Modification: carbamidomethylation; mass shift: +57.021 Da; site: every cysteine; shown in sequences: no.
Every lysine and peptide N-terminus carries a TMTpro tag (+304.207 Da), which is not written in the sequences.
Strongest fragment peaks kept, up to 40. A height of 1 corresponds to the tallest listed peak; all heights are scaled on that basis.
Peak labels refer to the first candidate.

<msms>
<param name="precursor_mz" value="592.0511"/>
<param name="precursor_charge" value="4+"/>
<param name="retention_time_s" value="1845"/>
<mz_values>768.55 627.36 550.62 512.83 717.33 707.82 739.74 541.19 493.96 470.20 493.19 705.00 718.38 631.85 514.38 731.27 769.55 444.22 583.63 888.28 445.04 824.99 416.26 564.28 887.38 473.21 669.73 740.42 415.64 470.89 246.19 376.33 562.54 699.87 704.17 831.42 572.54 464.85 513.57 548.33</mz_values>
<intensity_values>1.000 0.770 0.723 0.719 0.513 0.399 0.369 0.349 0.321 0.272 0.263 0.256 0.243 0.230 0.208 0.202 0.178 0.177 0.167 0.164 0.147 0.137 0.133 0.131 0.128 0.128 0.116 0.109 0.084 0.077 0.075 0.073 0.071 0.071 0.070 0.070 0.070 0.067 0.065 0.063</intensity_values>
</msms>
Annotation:
246.19 → y2
473.21 → y4
717.33 → y6
415.64 → y7(2+)
887.38 → y8
444.22 → y8(2+)
541.19 → b7(2+)
627.36 → b9(2+)
704.17 → b11(2+)
470.20 → b11(3+)
739.74 → b12(2+)
493.96 → b12(3+)
768.55 → b13(2+)
512.83 → b13(3+)
824.99 → b14(2+)
550.62 → b14(3+)
631.85 → b16(3+)
669.73 → b17(3+)
718.38 → y6 isotope
Candidate peptides:
  HREEGAPGDPGAGLEDNLAR [99%]
Modifications: only the fixed ones | Formula: C92[13C]7H158N30[15N]2O35 | Calculated mass: 2364.1743 Da | Backbone bonds with an ion: 9 of 19 | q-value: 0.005

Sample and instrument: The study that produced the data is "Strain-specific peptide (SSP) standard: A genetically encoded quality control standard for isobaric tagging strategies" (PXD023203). The specimen is from Mus musculus. Protein digestion was performed with trypsin. Data were collected with CID fragmentation on Orbitrap Eclipse. Low-resolution MS/MS; allow 0.5 m/z on fragment masses.